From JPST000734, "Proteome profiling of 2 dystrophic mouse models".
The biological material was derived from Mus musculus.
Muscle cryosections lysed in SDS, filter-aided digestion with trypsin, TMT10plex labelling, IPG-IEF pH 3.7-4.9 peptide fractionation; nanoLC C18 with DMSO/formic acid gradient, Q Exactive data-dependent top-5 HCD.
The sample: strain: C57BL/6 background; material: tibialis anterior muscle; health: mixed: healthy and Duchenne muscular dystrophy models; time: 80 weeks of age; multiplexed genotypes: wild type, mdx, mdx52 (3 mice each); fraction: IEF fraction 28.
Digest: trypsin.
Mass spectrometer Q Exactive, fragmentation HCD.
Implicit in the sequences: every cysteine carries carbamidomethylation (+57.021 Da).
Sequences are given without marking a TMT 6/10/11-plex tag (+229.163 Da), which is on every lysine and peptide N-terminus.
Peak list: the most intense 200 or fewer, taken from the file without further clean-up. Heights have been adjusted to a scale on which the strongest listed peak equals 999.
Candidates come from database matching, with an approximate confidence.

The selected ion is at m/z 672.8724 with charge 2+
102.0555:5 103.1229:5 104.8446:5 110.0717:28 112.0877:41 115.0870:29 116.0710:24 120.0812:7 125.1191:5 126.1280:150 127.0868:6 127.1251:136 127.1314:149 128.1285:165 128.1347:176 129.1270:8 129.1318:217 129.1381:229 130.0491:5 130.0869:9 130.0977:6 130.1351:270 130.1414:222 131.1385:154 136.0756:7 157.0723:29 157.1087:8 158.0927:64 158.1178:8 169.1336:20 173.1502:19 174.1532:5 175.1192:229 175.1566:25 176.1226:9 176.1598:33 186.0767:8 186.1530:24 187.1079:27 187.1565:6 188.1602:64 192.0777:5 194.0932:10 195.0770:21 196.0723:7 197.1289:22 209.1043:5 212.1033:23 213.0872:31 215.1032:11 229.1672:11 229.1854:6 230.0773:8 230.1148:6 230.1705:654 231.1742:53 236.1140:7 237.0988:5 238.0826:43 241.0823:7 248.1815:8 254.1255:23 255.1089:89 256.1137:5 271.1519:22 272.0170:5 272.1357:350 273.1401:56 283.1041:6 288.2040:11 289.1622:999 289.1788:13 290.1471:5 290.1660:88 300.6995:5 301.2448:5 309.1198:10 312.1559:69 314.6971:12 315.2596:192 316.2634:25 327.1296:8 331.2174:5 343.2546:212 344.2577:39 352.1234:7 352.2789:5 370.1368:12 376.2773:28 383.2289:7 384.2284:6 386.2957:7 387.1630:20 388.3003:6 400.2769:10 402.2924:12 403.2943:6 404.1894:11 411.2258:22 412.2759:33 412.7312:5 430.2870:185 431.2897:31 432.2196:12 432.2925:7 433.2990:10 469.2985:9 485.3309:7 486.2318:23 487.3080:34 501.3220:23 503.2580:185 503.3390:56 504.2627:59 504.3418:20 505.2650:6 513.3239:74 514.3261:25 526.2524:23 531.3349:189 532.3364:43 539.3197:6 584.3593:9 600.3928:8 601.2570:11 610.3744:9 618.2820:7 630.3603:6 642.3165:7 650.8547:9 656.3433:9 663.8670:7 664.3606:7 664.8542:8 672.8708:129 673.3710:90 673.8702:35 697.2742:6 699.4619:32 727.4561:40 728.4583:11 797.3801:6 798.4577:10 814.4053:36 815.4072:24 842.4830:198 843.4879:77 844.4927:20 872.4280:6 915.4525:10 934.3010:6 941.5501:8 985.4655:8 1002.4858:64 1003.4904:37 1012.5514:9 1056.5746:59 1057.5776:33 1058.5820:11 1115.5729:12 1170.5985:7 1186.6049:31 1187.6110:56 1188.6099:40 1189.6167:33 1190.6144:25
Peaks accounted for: 112.0877 -> imm(R-17), 126.1280 -> tag reporter, 127.1251 -> tag reporter, 127.1314 -> tag reporter, 128.1285 -> tag reporter, 128.1347 -> tag reporter, 129.1270 -> tag reporter, 129.1318 -> tag reporter, 129.1381 -> tag reporter, 130.1351 -> tag reporter, 130.1414 -> tag reporter, 131.1385 -> tag reporter, 157.1087 -> y1-18, 158.0927 -> y1-17, 169.1336 -> internal PV-28, 175.1192 -> y1, 176.1226 -> y1 13C, 187.1079 -> internal VD-28, 197.1289 -> internal PV, 215.1032 -> internal VD, 230.0773 -> internal N[Deamidated]N, 230.1705 -> intact tag, 231.1742 -> intact tag 13C, 271.1519 -> y2-18, 272.1357 -> y2-17, 273.1401 -> y2-17 13C, 289.1622 -> y2, 290.1660 -> y2 13C, 312.1559 -> internal PVD, 315.2596 -> a1, 316.2634 -> a1 13C, 343.2546 -> b1, 344.2577 -> b1 13C, 387.1630 -> y3-17, 402.2924 -> a2, 403.2943 -> a2 13C, 404.1894 -> y3, 411.2258 -> internal PVDV, 412.2759 -> b2-18, 430.2870 -> b2, 431.2897 -> b2 13C, 432.2925 -> b2 13C2, 486.2318 -> y4-17, 503.2580 -> y4, 503.3390 -> a3, 504.2627 -> y4 13C, 504.3418 -> a3 13C, 505.2650 -> y4 13C2, 513.3239 -> b3-18, 514.3261 -> b3-18 13C, 526.2524 -> internal PVDVN[Deamidated], 531.3349 -> b3, 532.3364 -> b3 13C, 601.2570 -> y5-17, 610.3744 -> b4-18, 618.2820 -> y5, 663.8670 -> p-18^2, 664.3606 -> p-17^2, 672.8708 -> p^2, 673.3710 -> p^2 13C, 673.8702 -> p^2 13C2, 699.4619 -> a5, 727.4561 -> b5, 728.4583 -> b5 13C, 797.3801 -> y7-17, 814.4053 -> y7, 815.4072 -> y7 13C, 842.4830 -> b6, 843.4879 -> b6 13C, 844.4927 -> b6 13C2, 915.4525 -> y8, 941.5501 -> b7, 985.4655 -> y9-17, 1002.4858 -> y9, 1003.4904 -> y9 13C, 1056.5746 -> b8, 1057.5776 -> b8 13C, 1058.5820 -> b8 13C2
Best candidate: ISTPVDVN[Deamidated]NR - 99%
Molecular formula: C54[13C]4H98N15[15N]O20
Calculated mass: 1343.7248 Da
Explained intensity: 85%
Bond coverage: 8 of 9
Protein match: T-complex protein 1 subunit gamma (Cct3, P80318)
Measured neutral mass: 1343.730 Da